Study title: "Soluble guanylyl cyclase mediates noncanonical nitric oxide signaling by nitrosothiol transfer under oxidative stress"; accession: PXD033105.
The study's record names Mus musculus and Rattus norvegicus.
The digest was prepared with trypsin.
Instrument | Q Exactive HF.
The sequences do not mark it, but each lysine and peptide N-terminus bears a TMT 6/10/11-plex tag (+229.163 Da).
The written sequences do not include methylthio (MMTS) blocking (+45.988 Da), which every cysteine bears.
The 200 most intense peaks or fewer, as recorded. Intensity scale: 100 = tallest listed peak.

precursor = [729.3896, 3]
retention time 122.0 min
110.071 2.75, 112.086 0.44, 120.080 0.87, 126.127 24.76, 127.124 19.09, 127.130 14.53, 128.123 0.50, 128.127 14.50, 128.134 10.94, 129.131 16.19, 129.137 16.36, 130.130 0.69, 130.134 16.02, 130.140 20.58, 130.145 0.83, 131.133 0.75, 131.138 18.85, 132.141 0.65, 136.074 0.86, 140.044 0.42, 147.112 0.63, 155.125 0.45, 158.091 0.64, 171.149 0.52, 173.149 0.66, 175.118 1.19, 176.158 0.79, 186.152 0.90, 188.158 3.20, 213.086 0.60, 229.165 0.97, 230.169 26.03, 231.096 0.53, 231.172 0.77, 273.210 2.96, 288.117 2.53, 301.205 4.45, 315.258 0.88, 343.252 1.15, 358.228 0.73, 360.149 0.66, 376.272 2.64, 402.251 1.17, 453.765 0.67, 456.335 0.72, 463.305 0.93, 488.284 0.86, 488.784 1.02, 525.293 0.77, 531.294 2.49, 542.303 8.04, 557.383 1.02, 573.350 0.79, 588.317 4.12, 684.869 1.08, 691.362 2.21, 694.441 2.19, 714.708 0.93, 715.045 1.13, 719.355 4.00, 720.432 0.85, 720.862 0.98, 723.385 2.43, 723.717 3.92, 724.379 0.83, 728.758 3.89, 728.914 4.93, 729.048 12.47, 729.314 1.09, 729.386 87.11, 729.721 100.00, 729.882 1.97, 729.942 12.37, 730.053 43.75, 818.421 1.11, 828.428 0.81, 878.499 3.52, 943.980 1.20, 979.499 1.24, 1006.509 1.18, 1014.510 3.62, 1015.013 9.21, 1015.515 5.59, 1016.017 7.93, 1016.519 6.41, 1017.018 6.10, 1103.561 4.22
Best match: ATEGMVVADKNCSK
Confidence: high, 99%
Molecular formula: C83[13C]12H163N20[15N]3O28S3; Theoretical neutral mass: 2185.1514 Da; Precursor error: -2.0 ppm; Neutral mass: 2185.147 Da; Order not fixed by the main ion series: V7-D9, K10-C12
Fragment annotation:
376.272,y1
463.305,y2
542.303,y5²⁺
684.869,y8²⁺
828.428,y11²⁺
301.205,b1
402.251,b2
531.294,b3
588.317,b4
719.355,b5
818.421,b6
1103.561,b9
273.210,a1
691.362,a5
723.385,precursor-H2O³⁺
723.717,precursor-NH3³⁺
729.386,precursor³⁺
288.117,internal-TEG
230.169,whole tag
126.127,tag reporter
127.124,tag reporter
127.130,tag reporter
128.123,tag reporter
128.127,tag reporter
128.134,tag reporter
129.131,tag reporter
129.137,tag reporter
130.130,tag reporter
130.134,tag reporter
130.140,tag reporter
130.145,tag reporter
131.133,tag reporter
131.138,tag reporter
132.141,tag reporter isotope
231.172,whole tag isotope
729.721,precursor³⁺ isotope
730.053,precursor³⁺ 2nd isotope